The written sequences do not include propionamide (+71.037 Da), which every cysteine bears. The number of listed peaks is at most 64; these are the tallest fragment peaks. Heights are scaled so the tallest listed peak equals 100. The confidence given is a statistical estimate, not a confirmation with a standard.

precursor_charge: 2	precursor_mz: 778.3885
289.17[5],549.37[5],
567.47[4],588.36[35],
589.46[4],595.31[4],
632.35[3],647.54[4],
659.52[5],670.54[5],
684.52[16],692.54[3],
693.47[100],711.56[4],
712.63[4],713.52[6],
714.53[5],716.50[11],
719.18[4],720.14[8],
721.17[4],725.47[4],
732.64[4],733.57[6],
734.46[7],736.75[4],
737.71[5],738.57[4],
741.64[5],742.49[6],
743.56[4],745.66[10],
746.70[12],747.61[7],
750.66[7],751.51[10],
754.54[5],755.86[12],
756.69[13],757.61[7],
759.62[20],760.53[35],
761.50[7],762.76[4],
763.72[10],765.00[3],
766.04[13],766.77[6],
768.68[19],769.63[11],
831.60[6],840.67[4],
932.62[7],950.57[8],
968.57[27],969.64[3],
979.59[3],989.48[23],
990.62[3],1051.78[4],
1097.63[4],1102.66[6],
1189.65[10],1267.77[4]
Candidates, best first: {"GIPVSIGTDGAPSN[Deamidated]NR": "probable, 90%", "GIPVSIGTDGAPSNN[Deamidated]R": "unlikely, 5%"}
Same sequence; the site is what is uncertain.
Mods: deamidation on N14
Calculated monoisotopic mass: 1554.7638 Da
Share of listed intensity explained: 47%
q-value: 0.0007
Protein: Amidohydrolase (CD630_27050, Q183D9)
Species: Clostridioides difficile
Neutral mass: 1554.762 Da
Stretches of unproven order: G1-I2, P3-V4, P12-N14, N15-R16
Explained peaks, assuming the first:
289.17	y2+
588.36	y5+
659.52	y6+
716.50	y7+
932.62	y9+
989.48	y10+
1102.66	y11+
1189.65	y12+
693.47	y14++
567.47	b6+
725.47	b8+
840.67	b9+
968.57	b11+
1267.77	b14+
684.52	y14-H2O++
549.37	b6-H2O+
950.57	b11-H2O+
589.46	y5+ isotope
969.64	b11+ isotope
990.62	y10+ isotope

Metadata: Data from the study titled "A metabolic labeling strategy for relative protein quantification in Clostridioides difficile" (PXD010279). The sample originates from Clostridioides difficile 630. Recorded for this sample: strain: 630Δerm; material: cells; extract: cytosolic protein fraction; medium: brain heart infusion (BHI) complex medium; time: late exponential phase; internal standard: 15N-labelled cells grown on 15N-CDCM. Proteins were subjected to digestion with trypsin. The spectra come from LTQ Orbitrap Velos, and fragmentation was by CID. Fragment m/z values are accurate only to about 0.5.